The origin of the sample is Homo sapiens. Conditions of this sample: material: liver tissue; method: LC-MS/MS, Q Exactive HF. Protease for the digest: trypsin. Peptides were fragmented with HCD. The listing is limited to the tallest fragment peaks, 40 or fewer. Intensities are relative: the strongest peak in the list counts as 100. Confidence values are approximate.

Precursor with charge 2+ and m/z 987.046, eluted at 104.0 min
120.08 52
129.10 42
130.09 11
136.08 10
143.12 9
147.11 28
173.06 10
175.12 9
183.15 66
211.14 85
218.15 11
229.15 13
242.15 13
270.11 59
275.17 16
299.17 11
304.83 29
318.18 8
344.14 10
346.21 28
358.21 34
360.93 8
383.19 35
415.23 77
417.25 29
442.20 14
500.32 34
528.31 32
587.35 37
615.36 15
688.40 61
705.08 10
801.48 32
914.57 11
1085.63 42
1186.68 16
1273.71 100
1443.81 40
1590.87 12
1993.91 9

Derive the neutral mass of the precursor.
Using (m/z − 1.00728) × 2, the mass is 1972.077 Da.

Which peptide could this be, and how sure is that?
(carb)-EPLFGISTGNLITGLAAGAK (0.90)

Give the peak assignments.
147.11 (y1); 218.15 (y2); 275.17 (y3); 346.21 (y4); 417.25 (y5); 587.35 (y7); 688.40 (y8); 801.48 (y9); 914.57 (y10); 1085.63 (y12); 1186.68 (y13); 1273.71 (y14); 1443.81 (y16); 1590.87 (y17); 173.06 (b1); 270.11 (b2); 383.19 (b3); 129.10 (y1-H2O); 130.09 (y1-NH3); 183.15 (PL-CO internal); 211.14 (PL internal); 242.15 (GLA internal); 318.18 (LFG internal); 358.21 (PLF internal); 415.23 (PLFG internal); 528.31 (PLFGI internal); 120.08 (imm(F))

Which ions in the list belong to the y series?
y1, y2, y3, y4, y5, y7, y8, y9, y10, y12, y13, y14, y16 and y17.

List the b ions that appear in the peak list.
b1, b2 and b3.

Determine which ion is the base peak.
The annotation at m/z 1273.71 is y14, which stands for the last 14 residues (STGNLITGLAAGAK), charge 1+.

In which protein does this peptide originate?
Carbamoyl-phosphate synthase [ammonia], mitochondrial (CPS1, P31327), residues 288 to 307.